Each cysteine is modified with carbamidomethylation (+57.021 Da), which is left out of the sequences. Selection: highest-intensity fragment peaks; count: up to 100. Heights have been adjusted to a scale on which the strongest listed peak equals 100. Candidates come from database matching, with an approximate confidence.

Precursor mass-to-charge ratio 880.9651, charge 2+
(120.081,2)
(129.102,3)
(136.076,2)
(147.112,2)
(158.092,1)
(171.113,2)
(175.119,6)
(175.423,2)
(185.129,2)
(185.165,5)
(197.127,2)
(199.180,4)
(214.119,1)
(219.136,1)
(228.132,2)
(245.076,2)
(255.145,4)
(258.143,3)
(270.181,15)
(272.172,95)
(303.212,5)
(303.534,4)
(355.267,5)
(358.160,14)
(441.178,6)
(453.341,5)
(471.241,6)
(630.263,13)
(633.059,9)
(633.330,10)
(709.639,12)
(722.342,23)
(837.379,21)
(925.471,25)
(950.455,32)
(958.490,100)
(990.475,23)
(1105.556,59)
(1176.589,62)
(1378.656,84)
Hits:
- VLGLGGSQVIDYTADPR (confidence 90%)
PTMs: none | Precursor mass error: +2.9 ppm | Explained intensity: 43% | Bonds covered: 7 of 16 | Source protein: Glucose-6-phosphate 1-epimerase (CHLRE_05g234651v5, A0A2K3DSM7) | Organism: Chlamydomonas reinhardtii
What each peak is: 136.076 is imm Y, 158.092 is y(1)-NH3, 171.113 is int(LG), 175.119 is y(1), 185.165 is a(2), 228.132 is int(QV), 255.145 is y(2)-NH3, 270.181 is b(3), 272.172 is y(2), 722.342 is y(6), 837.379 is y(7), 950.455 is y(8), 1378.656 is y(13)

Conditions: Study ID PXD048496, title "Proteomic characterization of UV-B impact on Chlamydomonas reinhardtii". Species of origin: Chlamydomonas reinhardtii. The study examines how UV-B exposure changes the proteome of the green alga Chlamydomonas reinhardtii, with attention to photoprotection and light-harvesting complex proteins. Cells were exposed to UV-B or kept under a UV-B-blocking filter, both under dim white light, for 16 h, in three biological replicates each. Conditions of this sample: material: cells, membrane-enriched pellet; treatment: control (UV-B blocked); time: 16 h; medium: High Salt Medium. The proteins were cleaved with trypsin. Acquisition was done on Q Exactive HF.